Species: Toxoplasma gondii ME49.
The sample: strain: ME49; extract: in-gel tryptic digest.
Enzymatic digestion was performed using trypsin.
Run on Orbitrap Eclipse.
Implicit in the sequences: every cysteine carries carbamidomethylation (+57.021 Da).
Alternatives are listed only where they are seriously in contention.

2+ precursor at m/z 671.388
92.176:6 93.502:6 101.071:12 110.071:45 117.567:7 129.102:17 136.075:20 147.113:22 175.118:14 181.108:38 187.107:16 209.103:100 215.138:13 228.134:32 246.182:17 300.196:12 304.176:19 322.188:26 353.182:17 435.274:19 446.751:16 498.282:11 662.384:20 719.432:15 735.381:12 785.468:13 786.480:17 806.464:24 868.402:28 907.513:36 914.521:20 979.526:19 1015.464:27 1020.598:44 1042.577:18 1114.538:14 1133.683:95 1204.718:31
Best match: HALLTSSLSSVVK (confidence 0.99)
PTMs: none
Molecular formula: C59H104N16O19
Theoretical neutral mass: 1340.7664 Da
Taxon: Toxoplasma gondii
Measured neutral mass: 1340.761 Da
Order not fixed by the main ion series: S7-V11
Matched peaks: y1 at 147.113, y2 at 246.182, y7 at 719.432, y8 at 806.464, y9 at 907.513, y10 at 1020.598, y11 at 1133.683, y12 at 1204.718, b2 at 209.103, b3 at 322.188, b4 at 435.274, y1-H2O at 129.102, b3-H2O at 304.176, b9-H2O++ at 446.751, b10-H2O at 979.526, a2 at 181.108, precursor-H2O++ at 662.384, int(SV) at 187.107, int(LT) at 215.138, H immonium at 110.071